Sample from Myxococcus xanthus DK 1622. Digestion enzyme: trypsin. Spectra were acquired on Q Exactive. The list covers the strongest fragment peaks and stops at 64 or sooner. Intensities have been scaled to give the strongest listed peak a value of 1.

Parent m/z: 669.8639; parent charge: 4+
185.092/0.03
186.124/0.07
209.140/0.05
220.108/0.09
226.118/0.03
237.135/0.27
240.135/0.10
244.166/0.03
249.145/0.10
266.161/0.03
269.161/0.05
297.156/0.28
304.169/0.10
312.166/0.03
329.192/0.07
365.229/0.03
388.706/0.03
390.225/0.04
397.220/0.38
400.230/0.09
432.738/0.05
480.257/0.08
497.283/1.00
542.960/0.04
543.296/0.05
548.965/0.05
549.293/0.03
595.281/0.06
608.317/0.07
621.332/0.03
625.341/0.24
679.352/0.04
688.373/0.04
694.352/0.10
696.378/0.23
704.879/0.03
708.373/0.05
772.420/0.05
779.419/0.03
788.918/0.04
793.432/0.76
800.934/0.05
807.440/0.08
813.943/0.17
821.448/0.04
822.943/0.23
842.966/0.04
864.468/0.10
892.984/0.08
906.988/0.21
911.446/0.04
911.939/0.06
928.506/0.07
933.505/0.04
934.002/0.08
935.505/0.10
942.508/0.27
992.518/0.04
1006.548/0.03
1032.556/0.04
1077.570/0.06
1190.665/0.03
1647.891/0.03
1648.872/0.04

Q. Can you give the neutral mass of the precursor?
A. That works out to 2675.426 Da: (m/z − 1.00728) × 4.

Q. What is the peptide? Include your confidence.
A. VHKDDVLGQLNRPATPAAPAQPAGPR
Reliability: confident, 99%

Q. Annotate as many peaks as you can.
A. a2 209.140, internal-QP 226.118, b2 237.135, internal-PAA 240.135, y5++ 249.145, internal-HK 266.161, internal-PAQ 297.156, y3-NH3 312.166, y3 329.192, b3 365.229, y8-NH3++ 388.706, y8++ 397.220, y4 400.230, b4 480.257, y5 497.283, b15+++ 548.965, b5 595.281, y6-NH3 608.317, y6 625.341, y7-NH3 679.352, b12++ 688.373, b6 694.352, y7 696.378, b14++ 772.420, y8 793.432, b7 807.440, b15-H2O++ 813.943, b15++ 822.943, y17++ 842.966, b17++ 906.988, b18-H2O++ 933.505, b18-NH3++ 934.002, y10 935.505, b18++ 942.508, b9 992.518, y11 1032.556